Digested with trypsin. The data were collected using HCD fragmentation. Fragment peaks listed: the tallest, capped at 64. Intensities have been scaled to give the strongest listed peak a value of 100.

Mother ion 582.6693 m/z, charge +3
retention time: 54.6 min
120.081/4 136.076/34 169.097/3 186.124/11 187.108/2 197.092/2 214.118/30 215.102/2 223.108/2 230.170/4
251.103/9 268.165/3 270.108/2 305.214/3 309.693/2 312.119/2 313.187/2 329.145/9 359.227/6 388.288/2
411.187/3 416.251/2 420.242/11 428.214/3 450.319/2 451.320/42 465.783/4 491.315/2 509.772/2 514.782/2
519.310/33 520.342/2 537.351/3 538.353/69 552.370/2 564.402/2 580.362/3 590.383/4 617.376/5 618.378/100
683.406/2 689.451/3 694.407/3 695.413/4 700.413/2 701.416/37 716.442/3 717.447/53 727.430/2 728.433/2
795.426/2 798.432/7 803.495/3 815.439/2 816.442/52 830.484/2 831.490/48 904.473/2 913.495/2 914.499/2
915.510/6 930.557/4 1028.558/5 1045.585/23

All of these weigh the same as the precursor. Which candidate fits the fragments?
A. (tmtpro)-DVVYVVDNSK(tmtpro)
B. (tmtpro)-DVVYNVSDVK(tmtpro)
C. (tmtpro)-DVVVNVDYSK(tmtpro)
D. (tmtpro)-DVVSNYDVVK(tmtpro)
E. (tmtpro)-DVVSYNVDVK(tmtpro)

C; (tmtpro)-DVVVNVDYSK(tmtpro). Matches among the b and y ions: 5 for A, 4 for B, 12 for C, 4 for D and 4 for E.

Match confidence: high, 99%
Marked peaks: 451.320: y1, 538.353: y2, 701.416: y3, 816.442: y4, 915.510: y5, 420.242: b1, 519.310: b2, 618.378: b3, 717.447: b4, 831.490: b5, 930.557: b6, 1045.585: b7, 520.342: y2-H2O, 683.406: y3-H2O, 798.432: y4-H2O, 1028.558: b7-NH3, 491.315: a2, 590.383: a3, 689.451: a4, 803.495: a5, 186.124: VN-CO internal, 187.108: VD-CO internal, 214.118: VN internal, 215.102: VD internal, 223.108: YS-CO internal, 251.103: YS internal, 313.187: VVN internal, 329.145: NVD internal, 428.214: VNVD internal, 136.076: imm(Y), 305.214: intact tag